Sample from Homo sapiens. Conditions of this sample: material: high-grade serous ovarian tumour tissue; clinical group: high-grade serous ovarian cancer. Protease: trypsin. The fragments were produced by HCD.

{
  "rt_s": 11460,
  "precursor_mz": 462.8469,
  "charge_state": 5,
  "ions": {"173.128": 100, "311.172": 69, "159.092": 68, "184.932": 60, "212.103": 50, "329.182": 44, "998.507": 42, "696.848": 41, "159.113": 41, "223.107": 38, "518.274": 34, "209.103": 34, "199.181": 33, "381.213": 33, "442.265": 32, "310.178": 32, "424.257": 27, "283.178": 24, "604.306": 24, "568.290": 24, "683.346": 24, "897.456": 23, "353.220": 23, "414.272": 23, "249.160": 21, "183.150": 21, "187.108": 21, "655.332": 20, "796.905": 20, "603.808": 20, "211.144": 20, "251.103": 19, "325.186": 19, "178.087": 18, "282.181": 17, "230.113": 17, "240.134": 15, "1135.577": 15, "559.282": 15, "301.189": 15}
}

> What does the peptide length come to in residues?
20 residues in total.

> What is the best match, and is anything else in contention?
1. AASVLLYSLWAHTELHHAYK 99%

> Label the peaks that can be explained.
y2	310.18
y3	381.21
y4	518.27
y5	655.33
y7	897.46
y8	998.51
y9	1135.58
y9^2	568.29
y10^2	603.81
y11^2	696.85
y13^2	796.91
b3	230.11
b4	329.18
b5	442.27
y9-H2O^2	559.28
b3-H2O	212.10
b4-H2O	311.17
b5-H2O	424.26
a4	301.19
a5	414.27
internal-SV-CO	159.11
internal-SV	187.11
internal-AH	209.10
internal-YS-CO	223.11
internal-YS	251.10
Imm-W	159.09
y10^2 13C	604.31

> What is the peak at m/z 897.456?
The peak at m/z 897.456 is y7: the last 7 residues (ELHHAYK), charge 1+.

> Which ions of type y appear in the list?
y2, y3, y4, y5, y7, y8, y9, y10, y11 and y13.